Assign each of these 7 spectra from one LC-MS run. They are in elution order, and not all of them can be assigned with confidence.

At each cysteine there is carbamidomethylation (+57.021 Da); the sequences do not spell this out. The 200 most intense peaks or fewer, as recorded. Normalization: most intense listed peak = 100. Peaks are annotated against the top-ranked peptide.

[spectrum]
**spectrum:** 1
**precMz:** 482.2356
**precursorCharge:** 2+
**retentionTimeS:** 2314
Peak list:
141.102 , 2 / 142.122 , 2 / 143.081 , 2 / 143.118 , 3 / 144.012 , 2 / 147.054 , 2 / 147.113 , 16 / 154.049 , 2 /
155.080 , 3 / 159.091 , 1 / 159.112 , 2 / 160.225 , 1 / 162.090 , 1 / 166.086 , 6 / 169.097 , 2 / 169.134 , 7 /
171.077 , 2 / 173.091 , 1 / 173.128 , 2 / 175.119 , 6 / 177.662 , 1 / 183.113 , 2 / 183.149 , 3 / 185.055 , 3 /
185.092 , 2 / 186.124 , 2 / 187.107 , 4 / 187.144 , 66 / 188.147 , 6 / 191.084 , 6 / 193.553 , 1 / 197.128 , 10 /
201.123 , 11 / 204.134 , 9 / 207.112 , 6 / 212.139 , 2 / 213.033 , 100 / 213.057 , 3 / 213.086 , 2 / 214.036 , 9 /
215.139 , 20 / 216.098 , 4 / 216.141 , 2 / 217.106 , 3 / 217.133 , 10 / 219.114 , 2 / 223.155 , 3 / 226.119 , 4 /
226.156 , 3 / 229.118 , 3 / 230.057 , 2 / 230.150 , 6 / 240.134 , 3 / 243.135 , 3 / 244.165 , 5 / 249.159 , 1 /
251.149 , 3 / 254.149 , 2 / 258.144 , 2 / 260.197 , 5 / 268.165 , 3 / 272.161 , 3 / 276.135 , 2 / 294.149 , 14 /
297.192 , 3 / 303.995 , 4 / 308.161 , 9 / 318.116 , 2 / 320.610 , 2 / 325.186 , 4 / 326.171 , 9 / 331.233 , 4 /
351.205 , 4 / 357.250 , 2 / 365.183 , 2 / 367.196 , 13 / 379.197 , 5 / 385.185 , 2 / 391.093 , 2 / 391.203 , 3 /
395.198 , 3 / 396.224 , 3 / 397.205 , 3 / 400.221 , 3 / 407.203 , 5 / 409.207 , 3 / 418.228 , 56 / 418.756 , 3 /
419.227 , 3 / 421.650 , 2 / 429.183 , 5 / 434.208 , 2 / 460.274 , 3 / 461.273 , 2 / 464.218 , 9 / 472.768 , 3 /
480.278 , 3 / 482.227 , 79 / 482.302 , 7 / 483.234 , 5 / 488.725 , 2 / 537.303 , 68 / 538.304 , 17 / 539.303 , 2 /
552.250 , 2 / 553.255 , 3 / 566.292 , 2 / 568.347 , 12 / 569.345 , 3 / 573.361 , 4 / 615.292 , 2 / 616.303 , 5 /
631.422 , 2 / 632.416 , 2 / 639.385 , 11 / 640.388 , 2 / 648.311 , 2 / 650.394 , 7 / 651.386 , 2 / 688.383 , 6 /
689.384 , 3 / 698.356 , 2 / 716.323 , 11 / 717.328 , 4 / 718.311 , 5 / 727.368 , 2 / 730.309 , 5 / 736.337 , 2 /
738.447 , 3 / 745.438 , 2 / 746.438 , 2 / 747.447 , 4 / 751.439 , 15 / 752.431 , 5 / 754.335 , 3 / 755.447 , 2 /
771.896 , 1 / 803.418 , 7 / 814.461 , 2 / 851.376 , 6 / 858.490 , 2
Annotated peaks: none made
Shortlist: not identified
Precursor neutral mass: 962.457 Da
Part of the spectrum fits: CDDLEALK, 2+, precursor 482.22. Ions: y1 = 147.11, y2 = 260.20, y3 = 331.23, b3 = 391.09, y4 = 460.27, y5 = 573.36, y6 = 688.38, y7 = 803.42

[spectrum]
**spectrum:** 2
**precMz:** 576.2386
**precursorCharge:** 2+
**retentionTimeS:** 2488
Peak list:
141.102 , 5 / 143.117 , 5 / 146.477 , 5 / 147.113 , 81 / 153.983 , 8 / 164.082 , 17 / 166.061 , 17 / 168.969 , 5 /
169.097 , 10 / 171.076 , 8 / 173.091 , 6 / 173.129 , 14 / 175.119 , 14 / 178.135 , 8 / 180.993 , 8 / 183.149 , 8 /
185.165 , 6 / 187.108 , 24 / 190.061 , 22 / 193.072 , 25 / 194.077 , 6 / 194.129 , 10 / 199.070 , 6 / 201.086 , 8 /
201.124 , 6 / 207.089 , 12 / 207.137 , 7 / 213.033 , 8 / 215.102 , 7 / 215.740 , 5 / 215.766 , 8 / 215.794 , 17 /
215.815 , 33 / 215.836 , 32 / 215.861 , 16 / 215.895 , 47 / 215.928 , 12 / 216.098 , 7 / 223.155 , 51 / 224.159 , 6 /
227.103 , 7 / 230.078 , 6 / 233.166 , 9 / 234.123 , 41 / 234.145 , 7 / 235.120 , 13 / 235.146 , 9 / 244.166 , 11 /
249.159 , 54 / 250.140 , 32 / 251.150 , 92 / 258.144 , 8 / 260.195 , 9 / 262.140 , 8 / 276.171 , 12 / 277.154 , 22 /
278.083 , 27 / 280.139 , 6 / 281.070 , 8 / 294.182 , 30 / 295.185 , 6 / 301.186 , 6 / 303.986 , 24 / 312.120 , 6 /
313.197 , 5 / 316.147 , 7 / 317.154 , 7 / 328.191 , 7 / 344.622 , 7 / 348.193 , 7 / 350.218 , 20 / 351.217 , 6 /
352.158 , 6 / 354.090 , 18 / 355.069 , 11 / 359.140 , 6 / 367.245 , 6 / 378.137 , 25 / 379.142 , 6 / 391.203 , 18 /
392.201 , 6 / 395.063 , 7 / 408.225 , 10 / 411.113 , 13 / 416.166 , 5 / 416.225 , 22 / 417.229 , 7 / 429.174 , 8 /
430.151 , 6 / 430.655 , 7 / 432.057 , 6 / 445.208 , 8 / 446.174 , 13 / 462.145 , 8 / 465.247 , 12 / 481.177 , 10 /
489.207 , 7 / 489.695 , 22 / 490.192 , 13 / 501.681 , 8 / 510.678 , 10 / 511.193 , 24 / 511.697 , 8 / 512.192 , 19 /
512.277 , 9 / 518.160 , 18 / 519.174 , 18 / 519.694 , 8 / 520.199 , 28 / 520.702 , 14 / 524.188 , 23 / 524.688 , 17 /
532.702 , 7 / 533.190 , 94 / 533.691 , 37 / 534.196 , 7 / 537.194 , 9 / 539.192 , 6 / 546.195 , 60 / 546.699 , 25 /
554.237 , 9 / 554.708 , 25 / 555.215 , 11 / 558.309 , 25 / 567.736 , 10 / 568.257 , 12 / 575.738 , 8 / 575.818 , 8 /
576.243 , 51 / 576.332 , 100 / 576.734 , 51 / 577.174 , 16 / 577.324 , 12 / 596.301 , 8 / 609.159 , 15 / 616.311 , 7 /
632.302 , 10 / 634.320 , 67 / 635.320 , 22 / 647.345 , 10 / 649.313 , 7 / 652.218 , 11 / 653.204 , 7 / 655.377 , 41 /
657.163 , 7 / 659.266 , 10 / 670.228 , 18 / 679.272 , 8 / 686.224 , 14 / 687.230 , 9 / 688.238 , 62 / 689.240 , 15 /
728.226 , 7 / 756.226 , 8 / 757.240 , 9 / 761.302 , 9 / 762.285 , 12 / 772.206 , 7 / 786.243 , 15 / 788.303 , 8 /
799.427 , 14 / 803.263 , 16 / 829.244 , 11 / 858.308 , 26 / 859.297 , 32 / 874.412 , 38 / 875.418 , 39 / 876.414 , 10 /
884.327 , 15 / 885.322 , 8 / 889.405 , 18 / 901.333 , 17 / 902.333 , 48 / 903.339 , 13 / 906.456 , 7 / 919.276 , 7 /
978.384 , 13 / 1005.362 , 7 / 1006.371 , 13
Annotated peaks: none made
Shortlist: no reliable match
Precursor neutral mass: 1150.463 Da

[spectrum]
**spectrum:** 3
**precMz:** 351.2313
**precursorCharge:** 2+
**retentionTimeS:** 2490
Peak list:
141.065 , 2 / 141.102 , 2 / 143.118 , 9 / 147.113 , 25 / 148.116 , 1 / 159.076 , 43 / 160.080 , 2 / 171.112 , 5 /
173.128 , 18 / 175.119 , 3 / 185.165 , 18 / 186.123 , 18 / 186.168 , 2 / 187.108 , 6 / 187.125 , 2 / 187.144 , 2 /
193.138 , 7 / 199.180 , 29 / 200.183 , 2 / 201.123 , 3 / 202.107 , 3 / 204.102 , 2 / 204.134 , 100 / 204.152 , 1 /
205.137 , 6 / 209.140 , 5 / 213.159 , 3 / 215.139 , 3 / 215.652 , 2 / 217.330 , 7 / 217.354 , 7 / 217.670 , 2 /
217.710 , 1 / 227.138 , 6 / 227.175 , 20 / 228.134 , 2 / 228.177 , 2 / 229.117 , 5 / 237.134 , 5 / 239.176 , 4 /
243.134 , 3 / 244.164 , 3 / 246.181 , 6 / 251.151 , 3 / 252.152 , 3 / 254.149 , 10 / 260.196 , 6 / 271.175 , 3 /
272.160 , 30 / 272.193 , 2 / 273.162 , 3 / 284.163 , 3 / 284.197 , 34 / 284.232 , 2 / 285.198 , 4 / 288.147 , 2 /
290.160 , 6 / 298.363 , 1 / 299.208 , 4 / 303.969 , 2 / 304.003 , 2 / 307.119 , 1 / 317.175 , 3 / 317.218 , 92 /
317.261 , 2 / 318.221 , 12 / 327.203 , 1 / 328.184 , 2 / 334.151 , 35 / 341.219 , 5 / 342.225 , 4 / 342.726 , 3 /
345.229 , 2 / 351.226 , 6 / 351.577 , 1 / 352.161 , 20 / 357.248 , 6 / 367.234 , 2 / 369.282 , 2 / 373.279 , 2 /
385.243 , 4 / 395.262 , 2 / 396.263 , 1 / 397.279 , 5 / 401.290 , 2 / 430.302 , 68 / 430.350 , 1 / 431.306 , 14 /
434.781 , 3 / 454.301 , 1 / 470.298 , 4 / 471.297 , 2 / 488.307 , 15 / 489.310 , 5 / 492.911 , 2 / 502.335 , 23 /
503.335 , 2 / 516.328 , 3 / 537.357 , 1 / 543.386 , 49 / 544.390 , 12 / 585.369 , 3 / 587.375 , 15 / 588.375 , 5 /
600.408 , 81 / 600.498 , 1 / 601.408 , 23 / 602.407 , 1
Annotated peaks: y1 = 147.11, y2 = 204.13, y3 = 317.22, y4 = 430.30, y4 2+ = 215.65, y5 = 543.39, y5 2+ = 272.19, y6 = 600.41, b2 = 159.08, b3 = 272.16, b4 = 385.24, y2-H2O = 186.12, y2-NH3 = 187.11, y3-H2O = 299.21, b2-H2O = 141.07, b3-H2O = 254.15, b4-H2O = 367.23, a3 = 244.16, a4 = 357.25, internal-GL-CO = 143.12, internal-GL = 171.11, internal-LI-CO = 199.18, internal-LI = 227.18, internal-GLI = 284.20, internal-GLII = 397.28, y1 13C = 148.12, b2 13C = 160.08, y2-H2O 13C = 187.13, internal-LI-CO 13C = 200.18, y2 13C = 205.14, internal-LI 13C = 228.18, b3 13C = 273.16, internal-GLI 13C = 285.20, y3 13C = 318.22, y4 13C = 431.31, y5 13C = 544.39, y6 13C = 601.41, y6 13C2 = 602.41
Shortlist:
#1 TGLIIGK - 0.80
#2 TGLLLGK - 0.05
Precursor neutral mass: 700.448 Da

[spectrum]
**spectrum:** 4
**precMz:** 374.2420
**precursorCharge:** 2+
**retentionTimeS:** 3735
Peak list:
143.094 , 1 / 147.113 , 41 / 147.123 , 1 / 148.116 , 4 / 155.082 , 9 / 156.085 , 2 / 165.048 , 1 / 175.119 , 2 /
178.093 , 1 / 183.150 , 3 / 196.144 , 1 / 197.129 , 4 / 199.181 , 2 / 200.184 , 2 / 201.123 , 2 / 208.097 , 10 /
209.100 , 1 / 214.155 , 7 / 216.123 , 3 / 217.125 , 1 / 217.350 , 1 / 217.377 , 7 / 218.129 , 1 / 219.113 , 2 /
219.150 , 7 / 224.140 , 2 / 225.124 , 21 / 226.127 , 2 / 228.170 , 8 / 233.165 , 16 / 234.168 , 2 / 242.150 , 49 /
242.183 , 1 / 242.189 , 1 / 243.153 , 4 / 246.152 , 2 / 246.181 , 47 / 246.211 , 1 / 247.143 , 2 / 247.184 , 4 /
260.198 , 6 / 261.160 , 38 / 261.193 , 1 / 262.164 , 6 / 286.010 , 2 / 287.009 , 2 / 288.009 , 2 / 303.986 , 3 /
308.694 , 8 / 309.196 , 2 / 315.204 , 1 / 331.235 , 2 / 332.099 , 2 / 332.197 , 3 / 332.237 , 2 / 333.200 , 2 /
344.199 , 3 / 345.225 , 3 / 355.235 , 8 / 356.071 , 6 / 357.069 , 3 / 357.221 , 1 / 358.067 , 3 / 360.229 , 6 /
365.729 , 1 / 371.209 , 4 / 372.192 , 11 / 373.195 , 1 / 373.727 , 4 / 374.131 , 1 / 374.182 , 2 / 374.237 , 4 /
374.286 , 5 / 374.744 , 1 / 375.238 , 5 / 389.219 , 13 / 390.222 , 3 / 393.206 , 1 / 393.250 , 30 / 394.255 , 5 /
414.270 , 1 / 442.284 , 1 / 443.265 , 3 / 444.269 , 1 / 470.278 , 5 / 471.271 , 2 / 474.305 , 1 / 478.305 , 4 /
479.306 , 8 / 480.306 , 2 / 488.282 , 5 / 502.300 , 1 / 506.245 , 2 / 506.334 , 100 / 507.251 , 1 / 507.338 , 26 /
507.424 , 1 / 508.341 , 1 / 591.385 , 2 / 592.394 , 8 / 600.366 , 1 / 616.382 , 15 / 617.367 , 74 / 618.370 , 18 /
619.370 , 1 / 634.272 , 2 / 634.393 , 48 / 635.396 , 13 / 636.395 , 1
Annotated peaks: y1 = 147.11, y2 = 260.20, y6 = 634.39, b2 = 261.16, b3 = 332.20, b5 = 488.28, y6-NH3 = 617.37, b5-H2O = 470.28, a2 = 233.17, precursor-NH3 2+ = 365.73, y1 13C = 148.12, a2 13C = 234.17, b2 13C = 262.16, y6-NH3 13C = 618.37, y6-NH3 13C2 = 619.37, y6 13C = 635.40, y6 13C2 = 636.40
Shortlist:
#1 LFAVGIK - 0.25
Precursor neutral mass: 746.469 Da

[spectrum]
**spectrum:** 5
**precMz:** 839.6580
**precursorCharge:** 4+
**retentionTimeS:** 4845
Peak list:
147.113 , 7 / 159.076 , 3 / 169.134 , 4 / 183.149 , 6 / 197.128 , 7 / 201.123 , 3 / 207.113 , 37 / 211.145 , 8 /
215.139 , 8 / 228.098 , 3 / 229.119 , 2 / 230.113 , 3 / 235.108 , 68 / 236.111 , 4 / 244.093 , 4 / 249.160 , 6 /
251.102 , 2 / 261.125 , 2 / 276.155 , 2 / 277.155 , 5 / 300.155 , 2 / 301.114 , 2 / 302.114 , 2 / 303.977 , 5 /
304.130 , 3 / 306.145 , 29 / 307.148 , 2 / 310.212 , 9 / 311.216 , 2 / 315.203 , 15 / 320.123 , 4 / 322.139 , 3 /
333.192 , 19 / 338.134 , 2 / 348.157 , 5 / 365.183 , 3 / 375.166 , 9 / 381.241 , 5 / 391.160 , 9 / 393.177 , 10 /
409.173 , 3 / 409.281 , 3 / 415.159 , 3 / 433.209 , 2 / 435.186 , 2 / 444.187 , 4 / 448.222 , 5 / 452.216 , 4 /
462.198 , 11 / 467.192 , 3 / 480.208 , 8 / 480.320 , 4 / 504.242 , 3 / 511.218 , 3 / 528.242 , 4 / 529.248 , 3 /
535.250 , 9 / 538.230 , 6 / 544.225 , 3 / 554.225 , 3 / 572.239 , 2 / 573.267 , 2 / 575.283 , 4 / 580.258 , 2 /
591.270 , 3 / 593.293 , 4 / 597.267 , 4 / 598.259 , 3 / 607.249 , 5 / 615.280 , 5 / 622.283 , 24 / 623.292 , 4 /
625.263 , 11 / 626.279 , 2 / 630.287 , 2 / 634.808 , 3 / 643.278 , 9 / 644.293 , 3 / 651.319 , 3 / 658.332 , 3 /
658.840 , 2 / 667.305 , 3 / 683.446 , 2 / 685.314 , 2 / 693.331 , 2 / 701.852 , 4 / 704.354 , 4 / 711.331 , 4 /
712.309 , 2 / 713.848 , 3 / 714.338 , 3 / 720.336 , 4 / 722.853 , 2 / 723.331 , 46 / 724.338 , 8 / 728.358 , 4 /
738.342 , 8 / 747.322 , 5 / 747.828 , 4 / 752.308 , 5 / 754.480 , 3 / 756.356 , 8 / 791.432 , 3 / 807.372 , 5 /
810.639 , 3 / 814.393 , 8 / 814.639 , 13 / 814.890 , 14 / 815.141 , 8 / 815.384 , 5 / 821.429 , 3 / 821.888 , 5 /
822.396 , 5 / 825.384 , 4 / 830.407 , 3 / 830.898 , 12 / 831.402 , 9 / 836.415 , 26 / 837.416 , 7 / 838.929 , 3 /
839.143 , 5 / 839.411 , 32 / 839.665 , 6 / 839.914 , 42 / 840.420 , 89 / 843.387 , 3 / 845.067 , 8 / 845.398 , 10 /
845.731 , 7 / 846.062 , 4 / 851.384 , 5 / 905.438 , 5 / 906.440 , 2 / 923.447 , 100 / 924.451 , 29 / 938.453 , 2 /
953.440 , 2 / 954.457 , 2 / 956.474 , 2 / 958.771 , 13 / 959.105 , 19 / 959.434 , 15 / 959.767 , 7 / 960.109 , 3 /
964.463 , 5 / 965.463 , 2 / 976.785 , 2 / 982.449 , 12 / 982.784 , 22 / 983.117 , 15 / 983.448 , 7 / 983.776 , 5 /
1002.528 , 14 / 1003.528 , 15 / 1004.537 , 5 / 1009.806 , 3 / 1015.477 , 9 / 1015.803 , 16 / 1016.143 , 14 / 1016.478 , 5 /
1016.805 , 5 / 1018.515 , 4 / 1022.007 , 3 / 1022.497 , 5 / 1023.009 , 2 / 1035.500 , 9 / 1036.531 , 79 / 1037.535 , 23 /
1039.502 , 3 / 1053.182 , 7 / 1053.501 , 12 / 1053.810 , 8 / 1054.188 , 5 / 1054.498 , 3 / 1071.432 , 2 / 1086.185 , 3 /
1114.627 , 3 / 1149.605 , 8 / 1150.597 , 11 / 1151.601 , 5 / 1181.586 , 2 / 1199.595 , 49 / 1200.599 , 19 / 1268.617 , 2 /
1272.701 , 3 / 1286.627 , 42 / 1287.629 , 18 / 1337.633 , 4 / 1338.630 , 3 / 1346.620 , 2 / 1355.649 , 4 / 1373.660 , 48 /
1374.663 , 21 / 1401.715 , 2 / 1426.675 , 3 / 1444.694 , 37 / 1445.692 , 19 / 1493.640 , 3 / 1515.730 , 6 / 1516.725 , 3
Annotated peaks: none made
Shortlist: unknown
Precursor neutral mass: 3354.603 Da
Part of the spectrum fits: YAASSYLSLTSSDWK, 2+, precursor 839.90. Ions: y1 = 147.11, b2 = 235.11, b3 = 306.15, y2 = 333.19, b4 = 393.18, y3 = 448.22, b5 = 480.21, y4 = 535.25, y5 = 622.28, y6 = 723.33, b7 = 756.36, y7 = 836.42, b8 = 843.39, y8 = 923.45, b9 = 956.47, y9 = 1036.53, y10 = 1199.60, y11 = 1286.63, b13 = 1346.62, y12 = 1373.66, y13 = 1444.69, y14 = 1515.73

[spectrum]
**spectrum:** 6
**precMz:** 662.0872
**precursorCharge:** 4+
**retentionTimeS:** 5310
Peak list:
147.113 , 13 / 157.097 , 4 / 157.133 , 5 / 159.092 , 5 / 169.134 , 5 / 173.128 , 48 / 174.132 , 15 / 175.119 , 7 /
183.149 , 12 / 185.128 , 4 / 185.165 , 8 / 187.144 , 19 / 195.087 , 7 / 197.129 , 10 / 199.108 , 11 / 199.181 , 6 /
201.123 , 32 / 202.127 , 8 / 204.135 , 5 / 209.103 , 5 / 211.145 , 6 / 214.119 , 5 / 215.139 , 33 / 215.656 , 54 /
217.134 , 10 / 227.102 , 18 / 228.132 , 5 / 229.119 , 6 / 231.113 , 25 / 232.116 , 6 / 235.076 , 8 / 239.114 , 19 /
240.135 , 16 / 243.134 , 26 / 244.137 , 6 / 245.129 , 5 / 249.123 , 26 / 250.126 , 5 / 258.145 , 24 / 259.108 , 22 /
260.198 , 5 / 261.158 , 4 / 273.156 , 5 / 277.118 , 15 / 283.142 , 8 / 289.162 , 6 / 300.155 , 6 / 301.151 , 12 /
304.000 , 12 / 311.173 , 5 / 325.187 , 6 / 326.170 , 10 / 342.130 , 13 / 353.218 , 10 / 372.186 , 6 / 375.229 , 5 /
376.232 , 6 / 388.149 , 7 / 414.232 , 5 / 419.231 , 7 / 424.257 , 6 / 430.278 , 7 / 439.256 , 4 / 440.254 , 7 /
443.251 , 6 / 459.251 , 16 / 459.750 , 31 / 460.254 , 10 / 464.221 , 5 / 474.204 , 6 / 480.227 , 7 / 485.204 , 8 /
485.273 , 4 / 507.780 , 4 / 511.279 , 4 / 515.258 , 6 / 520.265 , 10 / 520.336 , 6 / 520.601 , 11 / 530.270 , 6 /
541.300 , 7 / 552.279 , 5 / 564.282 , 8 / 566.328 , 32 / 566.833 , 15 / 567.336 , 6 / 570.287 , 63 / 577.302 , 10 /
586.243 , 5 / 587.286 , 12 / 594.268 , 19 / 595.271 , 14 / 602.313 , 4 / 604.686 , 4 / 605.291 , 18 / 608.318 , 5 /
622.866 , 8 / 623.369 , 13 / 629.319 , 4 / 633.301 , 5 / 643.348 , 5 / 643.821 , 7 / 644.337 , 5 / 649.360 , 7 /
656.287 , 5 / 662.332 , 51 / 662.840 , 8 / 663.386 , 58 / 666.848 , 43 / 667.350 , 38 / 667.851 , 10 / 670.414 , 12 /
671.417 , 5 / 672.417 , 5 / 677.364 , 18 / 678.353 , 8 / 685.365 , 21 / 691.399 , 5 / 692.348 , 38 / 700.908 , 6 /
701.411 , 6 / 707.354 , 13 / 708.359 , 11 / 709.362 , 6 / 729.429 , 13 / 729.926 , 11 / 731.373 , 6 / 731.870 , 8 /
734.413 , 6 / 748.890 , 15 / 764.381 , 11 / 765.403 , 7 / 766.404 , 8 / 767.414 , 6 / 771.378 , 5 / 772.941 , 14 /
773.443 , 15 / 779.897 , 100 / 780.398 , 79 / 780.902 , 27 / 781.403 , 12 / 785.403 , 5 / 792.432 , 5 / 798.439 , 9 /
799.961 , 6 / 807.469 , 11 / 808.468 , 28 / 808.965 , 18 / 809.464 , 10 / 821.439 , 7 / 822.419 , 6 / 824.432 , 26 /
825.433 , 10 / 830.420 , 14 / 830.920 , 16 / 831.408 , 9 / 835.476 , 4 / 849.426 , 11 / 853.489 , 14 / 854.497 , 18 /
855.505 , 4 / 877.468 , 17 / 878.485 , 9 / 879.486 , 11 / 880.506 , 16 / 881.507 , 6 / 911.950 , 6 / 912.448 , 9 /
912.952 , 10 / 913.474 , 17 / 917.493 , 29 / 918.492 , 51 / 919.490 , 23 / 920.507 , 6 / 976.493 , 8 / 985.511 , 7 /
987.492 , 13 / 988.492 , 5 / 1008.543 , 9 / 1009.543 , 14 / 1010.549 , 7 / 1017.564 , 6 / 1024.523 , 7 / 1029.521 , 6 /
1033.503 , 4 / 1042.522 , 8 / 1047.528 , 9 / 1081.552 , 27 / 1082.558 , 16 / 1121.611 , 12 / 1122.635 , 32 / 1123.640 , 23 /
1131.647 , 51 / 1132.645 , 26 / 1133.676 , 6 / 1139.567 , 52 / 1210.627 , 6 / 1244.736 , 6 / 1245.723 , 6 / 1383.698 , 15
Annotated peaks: none made
Shortlist: unassigned
Precursor neutral mass: 2644.320 Da
Part of the spectrum fits: GVTIASGGVLPNIHPELLAK, 3+, precursor 662.72. Ions: y1 = 147.11, b2 = 157.10, b3 = 258.15, y6 = 670.41, y7 = 807.47, y10 = 1131.65, y11 = 1244.74

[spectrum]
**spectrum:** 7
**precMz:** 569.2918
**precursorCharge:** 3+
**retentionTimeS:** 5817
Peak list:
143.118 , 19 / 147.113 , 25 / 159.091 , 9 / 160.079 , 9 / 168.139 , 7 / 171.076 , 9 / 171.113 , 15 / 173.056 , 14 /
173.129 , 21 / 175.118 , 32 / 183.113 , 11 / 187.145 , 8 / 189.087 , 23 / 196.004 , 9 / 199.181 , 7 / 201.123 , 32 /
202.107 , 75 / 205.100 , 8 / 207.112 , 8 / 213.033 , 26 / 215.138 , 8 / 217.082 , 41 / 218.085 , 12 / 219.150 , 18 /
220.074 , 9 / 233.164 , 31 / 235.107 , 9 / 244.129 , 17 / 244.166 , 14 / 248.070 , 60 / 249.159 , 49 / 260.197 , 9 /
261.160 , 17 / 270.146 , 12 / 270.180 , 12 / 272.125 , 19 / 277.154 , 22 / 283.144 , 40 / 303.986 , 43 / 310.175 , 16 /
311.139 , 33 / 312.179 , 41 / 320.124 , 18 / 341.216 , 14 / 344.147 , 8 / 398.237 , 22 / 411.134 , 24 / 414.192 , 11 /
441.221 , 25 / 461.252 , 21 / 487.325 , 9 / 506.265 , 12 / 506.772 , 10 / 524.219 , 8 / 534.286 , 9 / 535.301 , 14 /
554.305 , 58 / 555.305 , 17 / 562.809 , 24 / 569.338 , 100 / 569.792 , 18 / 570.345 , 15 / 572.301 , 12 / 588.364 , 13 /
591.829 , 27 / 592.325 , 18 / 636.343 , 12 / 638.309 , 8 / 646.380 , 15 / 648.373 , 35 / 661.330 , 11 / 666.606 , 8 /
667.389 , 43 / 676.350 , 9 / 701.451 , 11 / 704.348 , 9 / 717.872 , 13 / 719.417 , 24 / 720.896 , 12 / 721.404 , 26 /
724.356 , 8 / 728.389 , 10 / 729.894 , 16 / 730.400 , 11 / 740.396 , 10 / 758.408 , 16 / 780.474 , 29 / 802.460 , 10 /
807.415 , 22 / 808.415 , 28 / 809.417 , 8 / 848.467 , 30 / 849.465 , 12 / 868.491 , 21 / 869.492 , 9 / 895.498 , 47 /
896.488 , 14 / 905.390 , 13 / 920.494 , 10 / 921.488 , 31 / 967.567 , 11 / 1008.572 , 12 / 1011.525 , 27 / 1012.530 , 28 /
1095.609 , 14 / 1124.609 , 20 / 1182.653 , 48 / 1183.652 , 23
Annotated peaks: y1 = 147.11, y2 = 244.17, y3 = 341.22, y3 2+ = 171.11, y4 = 398.24, y5 = 535.30, y6 = 648.37, y7 = 719.42, y8 = 848.47, y9 = 1011.53, y9 2+ = 506.27, y10 = 1124.61, y10 2+ = 562.81, y11 2+ = 636.34, y12 2+ = 717.87, b2 = 173.06, b3 = 272.13, y13-H2O 2+ = 758.41, a3 = 244.13, y8 13C = 849.47, y9 13C = 1012.53
Shortlist:
#1 DGVYFLYEALHGPPK - 0.99
Molecular formula: C82H116N18O22; Theoretical neutral mass: 1704.8512 Da; Share of listed intensity explained: 19%; Precursor neutral mass: 1704.854 Da
Apparently also in the isolation window: SCYLSSLDLLLEHR, 3+, precursor 569.29. Ions: y1 = 175.12, b2 = 248.07, y2 = 312.18, b3 = 411.13, y3 = 441.22, b4 = 524.22, y4 = 554.31, y5 = 667.39, y6 = 780.47, y7 = 895.50, y9 = 1095.61, y10 = 1182.65

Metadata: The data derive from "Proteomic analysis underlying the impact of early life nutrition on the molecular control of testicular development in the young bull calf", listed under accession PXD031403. Source species: Bos taurus. Sample conditions: material: testes parenchyma. Cleaved with trypsin. Mass spectrometer Q Exactive, fragmentation HCD.